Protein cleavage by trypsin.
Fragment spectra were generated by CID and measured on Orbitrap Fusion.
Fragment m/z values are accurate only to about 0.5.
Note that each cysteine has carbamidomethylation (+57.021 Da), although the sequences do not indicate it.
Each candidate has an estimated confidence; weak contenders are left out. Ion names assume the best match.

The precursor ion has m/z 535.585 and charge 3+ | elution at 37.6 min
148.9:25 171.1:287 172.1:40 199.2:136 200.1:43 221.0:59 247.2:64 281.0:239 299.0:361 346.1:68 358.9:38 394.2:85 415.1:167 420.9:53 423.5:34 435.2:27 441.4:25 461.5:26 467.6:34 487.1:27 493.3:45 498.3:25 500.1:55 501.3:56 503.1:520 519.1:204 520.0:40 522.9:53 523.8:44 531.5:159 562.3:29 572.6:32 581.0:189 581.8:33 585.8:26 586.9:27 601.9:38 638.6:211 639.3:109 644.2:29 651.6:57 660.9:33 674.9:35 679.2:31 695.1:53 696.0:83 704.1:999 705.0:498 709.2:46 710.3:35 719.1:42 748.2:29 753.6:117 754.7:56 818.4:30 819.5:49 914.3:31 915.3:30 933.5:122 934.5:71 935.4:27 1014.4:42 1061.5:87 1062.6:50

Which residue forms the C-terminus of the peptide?
Lysine, written K.

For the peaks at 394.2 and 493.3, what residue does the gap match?
Subtraction gives 99.1, which matches the residue mass of valine (V) (99.1).

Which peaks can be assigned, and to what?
{"y12++": 704.1, "a2": 171.1, "y11++": 638.6, "y10++": 581.0, "y9++": 531.5, "b2": 199.2, "y8": 933.5, "y13++": 753.6, "y9": 1061.5, "y3": 394.2, "y8 13C": 934.5, "y9 13C": 1062.6, "y4": 493.3, "y7": 818.4}

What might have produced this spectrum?
VVMDVQDSTHVSCK
Certainty: 99%

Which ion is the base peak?
The signal at m/z 704.1 is annotated y12++: the last 12 residues (MDVQDSTHVSCK), charge 2+.

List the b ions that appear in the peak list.
b2.

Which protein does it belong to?
Mediator of RNA polymerase II transcription subunit 1 (MED1, Q15648), residues 465 to 478.

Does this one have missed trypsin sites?
Missed cleavages: none.